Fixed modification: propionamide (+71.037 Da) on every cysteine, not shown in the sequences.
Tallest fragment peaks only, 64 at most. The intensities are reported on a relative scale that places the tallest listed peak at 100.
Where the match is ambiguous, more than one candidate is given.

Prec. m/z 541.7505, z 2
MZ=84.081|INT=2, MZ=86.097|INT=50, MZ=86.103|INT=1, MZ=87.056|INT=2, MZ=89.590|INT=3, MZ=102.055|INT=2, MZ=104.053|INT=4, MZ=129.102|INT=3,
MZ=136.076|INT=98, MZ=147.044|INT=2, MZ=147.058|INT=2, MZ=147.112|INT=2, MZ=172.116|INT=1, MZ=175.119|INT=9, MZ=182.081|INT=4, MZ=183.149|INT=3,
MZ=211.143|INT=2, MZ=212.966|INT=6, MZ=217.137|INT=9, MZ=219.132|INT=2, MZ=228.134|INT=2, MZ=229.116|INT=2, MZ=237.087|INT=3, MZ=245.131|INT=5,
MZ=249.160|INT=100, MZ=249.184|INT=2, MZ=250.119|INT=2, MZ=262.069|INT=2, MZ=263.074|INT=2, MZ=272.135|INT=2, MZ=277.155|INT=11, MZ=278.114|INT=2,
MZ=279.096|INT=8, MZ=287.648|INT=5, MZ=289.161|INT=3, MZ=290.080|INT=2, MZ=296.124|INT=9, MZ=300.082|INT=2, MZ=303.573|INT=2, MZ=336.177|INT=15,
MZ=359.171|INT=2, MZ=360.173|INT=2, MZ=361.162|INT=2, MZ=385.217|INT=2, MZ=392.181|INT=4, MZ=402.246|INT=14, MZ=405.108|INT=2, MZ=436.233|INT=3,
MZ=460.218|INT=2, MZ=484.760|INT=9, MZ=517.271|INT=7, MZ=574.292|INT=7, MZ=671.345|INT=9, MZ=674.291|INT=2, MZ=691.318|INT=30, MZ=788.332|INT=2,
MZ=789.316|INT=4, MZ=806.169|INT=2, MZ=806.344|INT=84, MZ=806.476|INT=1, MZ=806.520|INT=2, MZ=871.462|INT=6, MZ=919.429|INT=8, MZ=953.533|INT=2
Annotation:
- y1+, 175.12
- y2+, 289.16
- y3+, 402.25
- y4+, 517.27
- y5+, 691.32
- y6+, 806.34
- y7+, 919.43
- y7++, 460.22
- b2+, 277.16
- b3+, 392.18
- y2-NH3+, 272.14
- y3-NH3+, 385.22
- y5-NH3+, 674.29
- y6-H2O+, 788.33
- y6-NH3+, 789.32
- a2+, 249.16
- LN internal, 228.13
- ID internal, 229.12
- DC internal, 290.08
- DCD internal, 405.11
- imm L/I, 86.10
- imm N, 87.06
- imm Y, 136.08
Top candidate: YIDCDLNR, 0.99
Modifications: only the fixed ones
Theoretical neutral mass: 1081.4862 Da
Precursor error: +0.2 ppm
Share of listed intensity explained: 74%
Bonds covered: 7 of 7
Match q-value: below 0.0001
Protein: Aspartoacylase (ASPA, P46446)
Protein positions: 64-71
Protein's organism: Bos taurus
Residues the ladder does not order: none

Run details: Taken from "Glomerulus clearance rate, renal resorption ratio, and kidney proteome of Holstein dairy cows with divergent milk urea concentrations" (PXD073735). Organism: Bos taurus. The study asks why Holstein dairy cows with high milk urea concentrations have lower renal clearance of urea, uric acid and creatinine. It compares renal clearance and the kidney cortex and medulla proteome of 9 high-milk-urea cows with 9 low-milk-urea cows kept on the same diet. Recorded for this sample: strain: German Holstein; material: kidney cortex and medulla; medium: total mixed ration, 15% crude protein. enzyme=trypsin. Run on Q Exactive HF.